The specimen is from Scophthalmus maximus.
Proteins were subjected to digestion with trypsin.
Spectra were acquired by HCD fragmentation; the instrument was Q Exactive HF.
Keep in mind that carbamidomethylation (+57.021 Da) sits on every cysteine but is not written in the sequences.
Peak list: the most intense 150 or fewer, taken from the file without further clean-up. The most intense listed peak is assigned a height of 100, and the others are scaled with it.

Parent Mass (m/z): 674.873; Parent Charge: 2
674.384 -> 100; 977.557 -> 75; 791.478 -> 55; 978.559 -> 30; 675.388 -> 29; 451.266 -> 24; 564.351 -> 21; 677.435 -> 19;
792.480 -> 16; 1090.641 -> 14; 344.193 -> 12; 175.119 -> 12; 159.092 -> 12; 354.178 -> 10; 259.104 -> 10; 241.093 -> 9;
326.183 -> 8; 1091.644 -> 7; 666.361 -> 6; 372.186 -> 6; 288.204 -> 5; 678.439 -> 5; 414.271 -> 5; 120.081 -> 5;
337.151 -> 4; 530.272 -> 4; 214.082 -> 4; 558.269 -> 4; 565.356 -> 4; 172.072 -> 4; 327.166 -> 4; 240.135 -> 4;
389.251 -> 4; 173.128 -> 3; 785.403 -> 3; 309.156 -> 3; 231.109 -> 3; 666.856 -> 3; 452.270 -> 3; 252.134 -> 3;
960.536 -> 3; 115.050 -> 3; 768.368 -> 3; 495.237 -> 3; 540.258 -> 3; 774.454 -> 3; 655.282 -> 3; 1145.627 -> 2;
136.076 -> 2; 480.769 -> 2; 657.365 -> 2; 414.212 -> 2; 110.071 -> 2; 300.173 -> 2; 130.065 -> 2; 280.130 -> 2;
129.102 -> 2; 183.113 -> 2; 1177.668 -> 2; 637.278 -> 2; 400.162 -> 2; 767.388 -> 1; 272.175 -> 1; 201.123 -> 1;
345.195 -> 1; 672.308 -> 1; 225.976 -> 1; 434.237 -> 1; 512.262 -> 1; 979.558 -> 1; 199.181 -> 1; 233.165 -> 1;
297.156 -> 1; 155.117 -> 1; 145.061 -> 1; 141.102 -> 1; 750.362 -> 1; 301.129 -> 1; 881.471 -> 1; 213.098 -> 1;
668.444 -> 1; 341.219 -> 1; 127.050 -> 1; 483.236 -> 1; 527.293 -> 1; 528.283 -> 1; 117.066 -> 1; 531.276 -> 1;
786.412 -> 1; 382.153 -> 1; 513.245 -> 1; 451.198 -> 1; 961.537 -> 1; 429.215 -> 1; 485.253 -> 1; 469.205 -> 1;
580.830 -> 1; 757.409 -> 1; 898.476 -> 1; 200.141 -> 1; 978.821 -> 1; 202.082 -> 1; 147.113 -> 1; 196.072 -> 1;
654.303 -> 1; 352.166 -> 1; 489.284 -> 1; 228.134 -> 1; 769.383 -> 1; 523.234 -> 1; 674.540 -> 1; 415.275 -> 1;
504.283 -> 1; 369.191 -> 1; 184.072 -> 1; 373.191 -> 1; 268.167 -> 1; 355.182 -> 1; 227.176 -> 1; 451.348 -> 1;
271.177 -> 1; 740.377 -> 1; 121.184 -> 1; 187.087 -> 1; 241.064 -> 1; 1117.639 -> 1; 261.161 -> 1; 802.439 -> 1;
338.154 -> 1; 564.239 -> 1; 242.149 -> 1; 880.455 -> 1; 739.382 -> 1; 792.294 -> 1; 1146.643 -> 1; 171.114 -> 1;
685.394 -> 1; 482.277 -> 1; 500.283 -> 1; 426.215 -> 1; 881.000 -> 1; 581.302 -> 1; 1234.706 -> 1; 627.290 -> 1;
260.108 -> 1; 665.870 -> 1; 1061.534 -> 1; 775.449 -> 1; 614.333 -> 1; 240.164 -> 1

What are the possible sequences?
GGGSLWNLIYLR
Certainty: near certain, 99%

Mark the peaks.
m/z 115.050: b2+
m/z 117.066: int. GS-CO
m/z 127.050: int. GS-H2O
m/z 136.076: imm. Y
m/z 145.061: int. GS
m/z 159.092: imm. W
m/z 172.072: b3+
m/z 173.128: int. SL-CO
m/z 175.119: y1+
m/z 183.113: int. SL-H2O
m/z 184.072: int. GGS-H2O
m/z 199.181: int. LI-CO
m/z 200.141: int. NL-CO
m/z 201.123: int. SL
m/z 202.082: int. GGS
m/z 227.176: int. LI
m/z 228.134: int. NL
m/z 231.109: a4+
m/z 241.093: b4-H2O+
m/z 259.104: b4+
m/z 260.108: b4+ iso1
m/z 271.177: y2-NH3+
m/z 272.175: int. LW-CO
m/z 288.204: y2+
m/z 300.173: int. LW
m/z 301.129: int. WN
m/z 341.219: int. NLI
m/z 344.193: a5+
m/z 345.195: a5+ iso1
m/z 354.178: b5-H2O+
m/z 355.182: b5-H2O+ iso1
m/z 372.186: b5+
m/z 373.191: b5+ iso1
m/z 414.212: int. LWN
m/z 434.237: y3-NH3+
m/z 451.266: y3+
m/z 452.270: y3+ iso1
m/z 480.769: y7-NH3++
m/z 489.284: y7++
m/z 504.283: int. NLIY
m/z 530.272: a6+
m/z 531.276: a6+ iso1
m/z 540.258: b6-H2O+
m/z 558.269: b6+
m/z 564.351: y4+
m/z 565.356: y4+ iso1
m/z 580.830: y9-NH3++
m/z 654.303: b7-H2O+
m/z 655.282: b7-NH3+
m/z 665.870: parent-H2O++
m/z 666.361: parent-NH3++
m/z 672.308: b7+
m/z 677.435: y5+
m/z 678.439: y5+ iso1
m/z 767.388: b8-H2O+
m/z 768.368: b8-NH3+
m/z 774.454: y6-NH3+
m/z 791.478: y6+
m/z 792.480: y6+ iso1
m/z 898.476: b9+
m/z 960.536: y7-NH3+
m/z 961.537: y7-NH3+ iso1
m/z 977.557: y7+
m/z 978.559: y7+ iso1
m/z 979.558: y7+ iso2
m/z 1061.534: b10+
m/z 1090.641: y8+
m/z 1091.644: y8+ iso1
m/z 1177.668: y9+

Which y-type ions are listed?
y1, y2, y3, y4, y5, y6, y7, y8 and y9.

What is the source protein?
Putative complement C5 (SMAX5B_015239, A0A2U9BVQ3), residues 1923 to 1934; number of other genes with the same peptide: 1.

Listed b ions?
b2, b3, b4, b5, b6, b7, b9 and b10.